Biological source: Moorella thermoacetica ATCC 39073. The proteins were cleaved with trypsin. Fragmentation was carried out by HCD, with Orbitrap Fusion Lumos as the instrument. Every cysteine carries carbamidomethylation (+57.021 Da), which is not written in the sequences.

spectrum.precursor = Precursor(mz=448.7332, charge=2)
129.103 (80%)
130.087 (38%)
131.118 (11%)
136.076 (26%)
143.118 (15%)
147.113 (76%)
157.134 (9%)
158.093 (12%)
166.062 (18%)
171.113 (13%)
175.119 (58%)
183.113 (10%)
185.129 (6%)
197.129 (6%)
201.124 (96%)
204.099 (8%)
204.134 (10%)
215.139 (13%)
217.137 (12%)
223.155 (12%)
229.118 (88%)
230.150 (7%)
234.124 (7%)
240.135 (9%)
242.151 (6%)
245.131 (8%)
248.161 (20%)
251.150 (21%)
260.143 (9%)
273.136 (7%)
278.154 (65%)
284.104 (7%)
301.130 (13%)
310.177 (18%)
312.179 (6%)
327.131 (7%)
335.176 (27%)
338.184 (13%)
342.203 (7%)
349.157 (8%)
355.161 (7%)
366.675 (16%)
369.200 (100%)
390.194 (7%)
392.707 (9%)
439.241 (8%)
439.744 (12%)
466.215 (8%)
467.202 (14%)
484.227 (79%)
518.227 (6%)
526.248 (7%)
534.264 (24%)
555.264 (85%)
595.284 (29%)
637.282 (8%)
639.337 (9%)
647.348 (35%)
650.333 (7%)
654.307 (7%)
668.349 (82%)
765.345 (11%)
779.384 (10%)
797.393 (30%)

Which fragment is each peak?
y1 +R = 175.12 | y2 +H = 312.18 | y3 +G = 369.20 | y4 +N(deam) = 484.23 | y5 +A = 555.26 | y6 +L = 668.35 | y7 +E = 797.39 | b2 +VE = 229.12 | b3 +L = 342.20 | y1-NH3 = 158.09 | y4-H2O = 466.22 | y4-NH3 = 467.20 | y7-H2O = 779.38 | y7-H2O^2+ = 390.19 | a2 = 201.12 | internal LA-CO = 157.13 | internal LA = 185.13

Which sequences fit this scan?
VELAN(deam)GHR 99%

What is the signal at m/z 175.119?
The peak at m/z 175.119 comes from y1, that is, the last residue (R), charge 1+.

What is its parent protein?
Translation initiation factor IF-1 (infA, Q2RFS1), residues 24 to 31.

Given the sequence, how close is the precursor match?
Using the theoretical m/z of 448.7329, one obtains an error of +0.7 ppm.

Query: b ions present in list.
b2 and b3.